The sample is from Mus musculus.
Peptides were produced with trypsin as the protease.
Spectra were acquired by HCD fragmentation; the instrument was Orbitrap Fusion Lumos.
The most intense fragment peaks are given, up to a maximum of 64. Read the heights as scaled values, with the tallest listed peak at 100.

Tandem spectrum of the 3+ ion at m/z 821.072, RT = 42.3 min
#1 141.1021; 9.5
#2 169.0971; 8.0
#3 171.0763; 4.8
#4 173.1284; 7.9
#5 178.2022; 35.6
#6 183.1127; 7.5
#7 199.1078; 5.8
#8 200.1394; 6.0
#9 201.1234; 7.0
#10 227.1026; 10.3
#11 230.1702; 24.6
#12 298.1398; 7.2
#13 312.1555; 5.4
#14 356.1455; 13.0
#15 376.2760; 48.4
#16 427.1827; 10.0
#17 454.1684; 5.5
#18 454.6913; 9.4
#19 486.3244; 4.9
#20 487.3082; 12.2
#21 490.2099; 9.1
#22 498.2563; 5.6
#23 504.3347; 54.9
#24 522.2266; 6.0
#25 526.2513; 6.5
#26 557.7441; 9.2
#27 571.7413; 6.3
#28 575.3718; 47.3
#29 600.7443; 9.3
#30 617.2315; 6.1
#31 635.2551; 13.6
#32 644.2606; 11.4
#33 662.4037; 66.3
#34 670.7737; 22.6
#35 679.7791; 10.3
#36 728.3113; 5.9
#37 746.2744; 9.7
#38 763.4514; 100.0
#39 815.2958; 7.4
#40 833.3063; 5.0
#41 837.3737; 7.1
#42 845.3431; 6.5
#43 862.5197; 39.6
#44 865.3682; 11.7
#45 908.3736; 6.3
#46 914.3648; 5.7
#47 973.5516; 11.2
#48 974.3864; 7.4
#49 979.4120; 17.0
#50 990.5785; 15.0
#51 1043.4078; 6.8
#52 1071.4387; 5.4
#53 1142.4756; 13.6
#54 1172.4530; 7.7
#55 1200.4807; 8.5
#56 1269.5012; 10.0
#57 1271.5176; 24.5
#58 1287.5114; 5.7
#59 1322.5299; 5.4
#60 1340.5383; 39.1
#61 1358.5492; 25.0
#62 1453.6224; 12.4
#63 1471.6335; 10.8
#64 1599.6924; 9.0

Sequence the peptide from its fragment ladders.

Since the precursor at m/z 821.072 has charge 3+, its neutral mass is 2460.194 Da.

Starting from water plus a proton (19.018), the y series reads from the C-terminus:
y1 376.2760: +357.2582 = K(+229.16)
y2 504.3347: +128.0587 = Q
y3 575.3718: +71.0371 = A
y4 662.4037: +87.0319 = S
y5 763.4514: +101.0477 = T
y6 862.5197: +99.0683 = V
y7 990.5785: +128.0588 = Q
Gap from the last y ion to MH+: 1470.62 = an open gap

Start at 1.007 (a proton) and follow the b series from the N-terminus:
b2 169.0971: +168.0898 = a gap (could be A + P, in either order)
b3 298.1398: +129.0427 = E
b4 427.1827: +129.0429 = E
b5 526.2513: +99.0686 = V
b7 728.3113: +202.0600 = a gap (could be A + M, or D + S, in either order)
b8 865.3682: +137.0569 = H
b9 979.4120: +114.0438 = N
b10 1142.4756: +163.0636 = Y
b11 1271.5176: +129.0420 = E
b12 1358.5492: +87.0316 = S
b13 1471.6335: +113.0843 = L/I
b14 1599.6924: +128.0589 = Q

What the steps support is [168.0898]EEV[202.0600]HNYESLQVTSAQK(tmt); they leave the rest open. Leu and Ile weigh the same, so both are written L.

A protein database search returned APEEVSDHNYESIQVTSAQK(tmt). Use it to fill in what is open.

168.0898 = AP (calculated 168.090)
202.0600 = SD (calculated 202.059)
Peptide mass: 2460.197 Da (calculated).

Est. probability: 99%
Peaks accounted for:
- 376.28: y1
- 504.33: y2
- 575.37: y3
- 662.40: y4
- 763.45: y5
- 862.52: y6
- 990.58: y7
- 169.10: b2
- 298.14: b3
- 427.18: b4
- 526.25: b5
- 728.31: b7
- 865.37: b8
- 979.41: b9
- 490.21: b9++
- 1142.48: b10
- 571.74: b10++
- 1271.52: b11
- 1358.55: b12
- 679.78: b12++
- 1471.63: b13
- 1599.69: b14
- 486.32: y2-H2O
- 487.31: y2-NH3
- 973.55: y7-NH3
- 1340.54: b12-H2O
- 670.77: b12-H2O++
- 1453.62: b13-H2O
- 141.10: a2
- 498.26: a5
- 837.37: a8
- 173.13: SI-CO internal
- 183.11: SI-H2O internal
- 199.11: PE-CO internal
- 201.12: SI internal
- 227.10: PE internal
- 356.15: PEE internal
- 454.17: SDHN internal
- 230.17: cleaved tag